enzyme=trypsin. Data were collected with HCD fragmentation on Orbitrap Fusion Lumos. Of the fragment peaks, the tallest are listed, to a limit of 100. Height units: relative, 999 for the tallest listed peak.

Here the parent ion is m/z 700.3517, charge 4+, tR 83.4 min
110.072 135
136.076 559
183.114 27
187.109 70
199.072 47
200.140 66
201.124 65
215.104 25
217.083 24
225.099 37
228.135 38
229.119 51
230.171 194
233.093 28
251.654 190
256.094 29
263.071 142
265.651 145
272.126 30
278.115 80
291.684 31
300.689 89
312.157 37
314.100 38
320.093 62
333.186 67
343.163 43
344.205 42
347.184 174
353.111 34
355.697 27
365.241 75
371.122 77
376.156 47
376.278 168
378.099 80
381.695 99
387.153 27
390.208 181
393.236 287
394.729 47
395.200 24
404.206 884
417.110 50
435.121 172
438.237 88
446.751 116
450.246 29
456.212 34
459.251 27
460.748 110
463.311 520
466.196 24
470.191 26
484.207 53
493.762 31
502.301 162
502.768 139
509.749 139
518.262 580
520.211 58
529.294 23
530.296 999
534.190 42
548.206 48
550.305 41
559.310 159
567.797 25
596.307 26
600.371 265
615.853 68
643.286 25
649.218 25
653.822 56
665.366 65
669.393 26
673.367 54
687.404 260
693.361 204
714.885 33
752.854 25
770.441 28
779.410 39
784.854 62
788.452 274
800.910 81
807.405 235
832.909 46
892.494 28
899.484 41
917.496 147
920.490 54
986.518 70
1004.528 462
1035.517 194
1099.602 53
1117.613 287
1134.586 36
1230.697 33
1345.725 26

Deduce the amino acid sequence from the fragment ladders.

The 4+ precursor at m/z 700.3517 corresponds to a neutral mass of 2797.378 Da.

y series from the C-terminal end, starting value H2O + H+ (19.018):
y1 376.278: +357.260 = K(+229.16)
y2 463.311: +87.033 = S
y3 600.371: +137.060 = H
y4 687.404: +87.033 = S
y5 788.452: +101.048 = T
y6 917.496: +129.044 = E
y7 1004.528: +87.032 = S
y8 1117.613: +113.085 = L/I
y9 1230.697: +113.084 = L/I
y10 1345.725: +115.028 = D
Delta mass, final y ion to intact peptide (MH+): 1452.66 = an unread stretch

b series read N-terminus first; origin at a proton (1.007):
b1 393.236: +392.229 = Y with the terminal +229.16
b2 530.296: +137.060 = H
b3 693.361: +163.065 = Y
b4 807.405: +114.044 = N
b5 920.490: +113.085 = L/I
b6 1035.517: +115.027 = D
b7 1134.586: +99.069 = V

From b 1134.586, y 1345.725 and the neutral mass: 319.08 = an unread stretch

Sequence with mass gaps: (tmt)-YHYNLDV{319.08}DLLSETSHSK(tmt). Read L as L or I.

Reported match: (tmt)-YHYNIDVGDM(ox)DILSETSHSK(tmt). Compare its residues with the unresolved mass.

- GDM(ox): calculated 319.084, observed 319.08
Whole peptide: calculated 2797.363 Da, measured 2797.378.

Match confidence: confident
Peak labels: y(1)+ at 376.278, y(2)+ at 463.311, y(3)+ at 600.371, y(3)++ at 300.689, y(4)+ at 687.404, y(4)++ at 344.205, y(5)+ at 788.452, y(5)++ at 394.729, y(6)+ at 917.496, y(6)++ at 459.251, y(7)+ at 1004.528, y(7)++ at 502.768, y(8)+ at 1117.613, y(8)++ at 559.310, y(9)+ at 1230.697, y(9)++ at 615.853, y(10)+ at 1345.725, y(10)++ at 673.367, y(13)++ at 832.909, b(1)+ at 393.236, b(2)+ at 530.296, b(2)++ at 265.651, b(3)+ at 693.361, b(3)++ at 347.184, b(4)+ at 807.405, b(4)++ at 404.206, b(5)+ at 920.490, b(5)++ at 460.748, b(6)+ at 1035.517, b(6)++ at 518.262, b(7)+ at 1134.586, b(7)++ at 567.797, b(8)++ at 596.307, b(9)++ at 653.822, b(11)++ at 784.854, y(3)-H2O++ at 291.684, y(4)-H2O+ at 669.393, y(5)-H2O+ at 770.441, y(6)-H2O+ at 899.484, y(6)-H2O++ at 450.246, y(7)-H2O+ at 986.518, y(7)-H2O++ at 493.762, y(8)-H2O+ at 1099.602, y(8)-H2O++ at 550.305, y(13)-CH4SO++ at 800.910, b(4)-H2O++ at 395.200, b(6)-NH3++ at 509.749, a(1)+ at 365.241, a(2)+ at 502.301, a(3)+ at 665.366, a(4)+ at 779.410, a(5)+ at 892.494, int. LS-H2O at 183.114, int. DV-CO at 187.109, int. SE-H2O at 199.072, int. NI-CO at 200.140, int. LS at 201.124, int. DV at 215.104, int. SE at 217.083, int. SH at 225.099, int. NI at 228.135, int. ID at 229.119, int. DM(ox) at 263.071, int. DVG at 272.126, int. YN at 278.115, int. GDM(ox) at 320.093, int. NID at 343.163, int. M(ox)DI at 376.156, int. DM(ox)D at 378.099, int. DVGD at 387.153, int. GDM(ox)D at 435.121, Imm-H at 110.072, Imm-Y at 136.076, intact tag at 230.171